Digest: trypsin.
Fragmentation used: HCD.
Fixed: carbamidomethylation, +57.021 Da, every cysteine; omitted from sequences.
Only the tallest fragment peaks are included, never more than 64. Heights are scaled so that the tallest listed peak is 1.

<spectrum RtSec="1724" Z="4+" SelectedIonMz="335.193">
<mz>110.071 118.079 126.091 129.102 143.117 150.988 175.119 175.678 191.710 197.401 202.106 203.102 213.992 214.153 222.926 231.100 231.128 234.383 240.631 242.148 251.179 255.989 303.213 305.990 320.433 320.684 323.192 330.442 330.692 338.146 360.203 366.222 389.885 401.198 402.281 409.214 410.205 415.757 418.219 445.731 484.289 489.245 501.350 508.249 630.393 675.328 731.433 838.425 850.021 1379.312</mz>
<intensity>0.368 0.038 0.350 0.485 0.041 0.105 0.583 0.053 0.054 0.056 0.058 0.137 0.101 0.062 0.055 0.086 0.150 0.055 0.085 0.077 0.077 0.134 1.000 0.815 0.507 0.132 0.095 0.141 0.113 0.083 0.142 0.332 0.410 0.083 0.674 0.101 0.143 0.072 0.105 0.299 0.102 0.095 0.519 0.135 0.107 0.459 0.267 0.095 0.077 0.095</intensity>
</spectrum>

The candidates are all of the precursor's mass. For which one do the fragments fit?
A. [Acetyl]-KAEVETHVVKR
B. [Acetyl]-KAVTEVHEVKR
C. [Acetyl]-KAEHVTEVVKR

C - [Acetyl]-KAEHVTEVVKR.

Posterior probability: 99%
Peak labels: 110.071 = imm(H), 143.117 = a1+, 175.119 = y1+, 214.153 = a2+, 242.148 = b2+, 251.179 = y4++, 303.213 = y2+, 323.192 = y8+++, 330.692 = p-H2O++++, 338.146 = int AEH, 366.222 = y6++, 389.885 = y10+++, 402.281 = y3+, 410.205 = b7-H2O++, 415.757 = y7++, 484.289 = y8++, 501.350 = y4+, 508.249 = b4+, 630.393 = y5+, 731.433 = y6+